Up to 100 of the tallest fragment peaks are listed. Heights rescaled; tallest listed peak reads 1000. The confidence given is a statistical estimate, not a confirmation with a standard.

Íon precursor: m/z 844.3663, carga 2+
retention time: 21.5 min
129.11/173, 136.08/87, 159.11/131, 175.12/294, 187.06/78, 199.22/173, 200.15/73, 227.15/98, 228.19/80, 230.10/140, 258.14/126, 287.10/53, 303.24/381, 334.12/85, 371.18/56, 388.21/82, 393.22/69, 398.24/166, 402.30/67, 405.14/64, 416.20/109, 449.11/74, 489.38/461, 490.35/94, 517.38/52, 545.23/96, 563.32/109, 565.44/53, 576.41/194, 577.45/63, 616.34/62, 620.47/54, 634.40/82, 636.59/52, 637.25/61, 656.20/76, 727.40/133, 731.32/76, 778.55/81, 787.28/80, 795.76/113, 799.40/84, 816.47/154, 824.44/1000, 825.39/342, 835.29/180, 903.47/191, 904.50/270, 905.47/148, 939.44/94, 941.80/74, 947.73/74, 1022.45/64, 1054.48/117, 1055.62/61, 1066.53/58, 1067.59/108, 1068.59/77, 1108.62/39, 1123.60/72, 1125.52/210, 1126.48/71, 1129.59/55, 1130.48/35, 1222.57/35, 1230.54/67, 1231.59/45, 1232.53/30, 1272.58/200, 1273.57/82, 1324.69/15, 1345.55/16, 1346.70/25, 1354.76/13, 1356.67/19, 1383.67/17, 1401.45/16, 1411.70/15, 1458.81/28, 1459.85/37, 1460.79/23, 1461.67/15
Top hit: SAAGEFADDPC(triox)SSVKR
Confidence: fairly high
Next best: -
Molecular formula: C67H106N20O29S | Precursor mass error: +1.5 ppm | Cleavages seen: 14 of 15 | Species: Mus musculus | Observed mass: 1686.718 Da
Peak labels: {"175.12": "y1", "303.24": "y2", "402.30": "y3", "489.38": "y4", "576.41": "y5", "727.40": "y6", "824.44": "y7", "939.44": "y8", "1054.48": "y9", "1125.52": "y10", "1272.58": "y11", "159.11": "b2", "230.10": "b3", "287.10": "b4", "416.20": "b5", "563.32": "b6", "634.40": "b7", "1108.62": "y10-17", "1383.67": "y12-18", "398.24": "b5-18", "545.23": "b6-18", "616.34": "b7-18", "731.32": "b8-18", "388.21": "a5", "835.29": "prec-18^2+", "490.35": "y4 iso1", "577.45": "y5 iso1", "825.39": "y7 iso1", "1055.62": "y9 iso1", "1126.48": "y10 iso1", "1273.57": "y11 iso1"}

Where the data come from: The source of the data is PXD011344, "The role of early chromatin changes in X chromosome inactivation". The sample derives from Mus musculus. The sample: strain: TX1072 female embryonic stem cell line or derived clone; material: embryonic stem cell nuclear extract; extract: anti-FLAG immunoprecipitation, on-bead digest. The proteins were cleaved with trypsin. For these measurements the instrument was Orbitrap Fusion and fragmentation was done by HCD. Expect fragment mass errors of up to 0.5 m/z.